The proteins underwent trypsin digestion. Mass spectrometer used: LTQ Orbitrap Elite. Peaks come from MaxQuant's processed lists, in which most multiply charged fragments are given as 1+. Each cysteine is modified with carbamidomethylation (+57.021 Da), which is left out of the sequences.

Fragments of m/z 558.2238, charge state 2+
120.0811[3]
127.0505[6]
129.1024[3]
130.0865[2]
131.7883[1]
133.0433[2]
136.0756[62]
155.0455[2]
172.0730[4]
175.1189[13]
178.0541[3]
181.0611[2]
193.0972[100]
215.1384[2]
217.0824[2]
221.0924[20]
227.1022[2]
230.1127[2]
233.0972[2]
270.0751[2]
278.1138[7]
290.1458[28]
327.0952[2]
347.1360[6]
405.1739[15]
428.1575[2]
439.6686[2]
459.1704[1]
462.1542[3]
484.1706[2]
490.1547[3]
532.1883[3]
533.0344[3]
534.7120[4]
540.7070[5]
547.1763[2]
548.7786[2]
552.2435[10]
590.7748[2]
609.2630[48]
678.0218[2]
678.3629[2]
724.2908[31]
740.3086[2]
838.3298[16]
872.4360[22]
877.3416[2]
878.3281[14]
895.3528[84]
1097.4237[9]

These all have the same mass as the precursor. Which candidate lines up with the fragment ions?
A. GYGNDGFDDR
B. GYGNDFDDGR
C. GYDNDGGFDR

Best fit: A
Matched fragment ions of the b and y series: 10 for A, 7 for B and 4 for C.

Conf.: 99%
Identified fragments:
- immonium F, 120.08
- immonium Y, 136.08
- int. GN, 172.07
- y(1), 175.12
- a(2), 193.10
- b(2), 221.09
- b(3), 278.11
- y(2), 290.15
- y(3), 405.17
- y(8)-NH3^2+, 439.67
- b(5)-NH3, 490.15
- b(6)-NH3, 547.18
- y(4), 552.24
- y(5), 609.26
- y(6), 724.29
- y(7), 838.33
- y(8)-H2O, 877.34
- y(8)-NH3, 878.33
- y(8), 895.35